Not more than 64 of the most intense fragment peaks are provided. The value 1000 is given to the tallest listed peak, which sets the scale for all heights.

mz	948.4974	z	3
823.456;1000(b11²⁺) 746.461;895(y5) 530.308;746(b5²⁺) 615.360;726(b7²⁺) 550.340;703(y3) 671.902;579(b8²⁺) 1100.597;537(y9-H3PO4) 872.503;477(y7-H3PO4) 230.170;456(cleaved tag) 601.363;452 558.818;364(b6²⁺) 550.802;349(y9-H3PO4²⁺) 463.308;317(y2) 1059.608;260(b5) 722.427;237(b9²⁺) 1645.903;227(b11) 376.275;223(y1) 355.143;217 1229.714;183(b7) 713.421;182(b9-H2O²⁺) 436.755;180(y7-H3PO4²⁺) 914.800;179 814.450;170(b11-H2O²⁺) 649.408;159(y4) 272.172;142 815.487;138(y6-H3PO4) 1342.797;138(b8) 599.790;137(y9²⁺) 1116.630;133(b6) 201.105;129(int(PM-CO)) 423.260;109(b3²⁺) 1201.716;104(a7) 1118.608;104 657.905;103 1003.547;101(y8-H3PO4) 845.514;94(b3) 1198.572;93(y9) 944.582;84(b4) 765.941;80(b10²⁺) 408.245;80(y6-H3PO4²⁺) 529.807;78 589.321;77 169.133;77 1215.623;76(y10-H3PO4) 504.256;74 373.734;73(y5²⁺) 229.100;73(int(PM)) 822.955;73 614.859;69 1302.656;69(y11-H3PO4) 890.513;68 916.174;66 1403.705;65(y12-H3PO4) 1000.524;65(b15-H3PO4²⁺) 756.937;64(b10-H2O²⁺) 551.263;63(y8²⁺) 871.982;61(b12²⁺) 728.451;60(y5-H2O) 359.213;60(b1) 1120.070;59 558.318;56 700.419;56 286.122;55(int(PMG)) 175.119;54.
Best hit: [+229.1629]-EK[+229.1629]EVDGLLTSDPMGS[+79.9663]PVSSK[+229.1629], probability 99%
Mods: a TMT 6/10/11-plex tag on the N-terminus, a TMT 6/10/11-plex tag on K2, phosphorylation on S15 and a TMT 6/10/11-plex tag on K20
Elemental formula: C111[13C]12H207N25[15N]3O43PS
Calculated mass: 2842.4644 Da
Mass error: +2.1 ppm
Cleavages seen: 16 of 19
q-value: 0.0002

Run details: Sample organism: Rattus norvegicus. Sample details: strain: INS-1E; material: cell lysate; medium: Krebs-Ringer bicarbonate HEPES buffer; extract: TiO2 phosphopeptide-enriched; multiplexed conditions: high glucose 16.7 mM and low glucose 2.5 mM at 5, 30 and 60 min. Proteins were proteolysed with trypsin. Measurements were performed with LTQ Orbitrap Elite as the instrument.